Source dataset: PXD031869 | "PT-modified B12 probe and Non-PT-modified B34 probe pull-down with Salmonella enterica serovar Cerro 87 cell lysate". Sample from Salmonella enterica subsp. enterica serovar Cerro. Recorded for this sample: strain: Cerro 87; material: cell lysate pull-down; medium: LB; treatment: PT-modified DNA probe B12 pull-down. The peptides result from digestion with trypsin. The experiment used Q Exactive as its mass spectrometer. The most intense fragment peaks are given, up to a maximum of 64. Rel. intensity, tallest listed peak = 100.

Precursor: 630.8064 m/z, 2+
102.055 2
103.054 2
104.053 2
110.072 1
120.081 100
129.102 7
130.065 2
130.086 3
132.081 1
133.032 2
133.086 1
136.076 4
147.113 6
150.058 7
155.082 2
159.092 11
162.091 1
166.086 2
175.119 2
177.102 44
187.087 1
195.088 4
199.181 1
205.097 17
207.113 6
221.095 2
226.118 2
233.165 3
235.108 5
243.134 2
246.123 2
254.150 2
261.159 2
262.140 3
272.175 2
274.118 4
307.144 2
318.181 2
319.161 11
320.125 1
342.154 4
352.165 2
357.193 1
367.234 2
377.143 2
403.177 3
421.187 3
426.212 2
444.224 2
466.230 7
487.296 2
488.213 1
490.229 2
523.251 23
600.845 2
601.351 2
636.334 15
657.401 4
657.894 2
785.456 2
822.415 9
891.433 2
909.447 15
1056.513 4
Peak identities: 147.11 is y1, 262.14 is y2, 319.16 is y3, 466.23 is y4, 523.25 is y5, 636.33 is y6, 822.42 is y7, 909.45 is y8, 1056.51 is y9, 205.10 is b2, 352.17 is b3, 129.10 is y1-H2O, 130.09 is y1-NH3, 891.43 is y8-H2O, 187.09 is b2-H2O, 421.19 is b4-H2O, 177.10 is a2, 207.11 is int FS-CO, 235.11 is int FS, 246.12 is int SW-CO, 274.12 is int SW, 318.18 is int LGF, 320.13 is int FGD, 357.19 is int WLG, 377.14 is int GFGD, 444.22 is int SWLG, 120.08 is F immonium, 159.09 is W immonium
Likeliest peptide: GFFSWLGFGDK, 99%
Modifications: none
Formula: C63H81N13O15
Theoretical neutral mass: 1259.5975 Da
Mass error: +0.6 ppm
Matched intensity: 79%
Backbone bonds with an ion: 9 of 10
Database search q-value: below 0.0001
Measured neutral mass: 1259.598 Da
Order taken from the database: G1-F2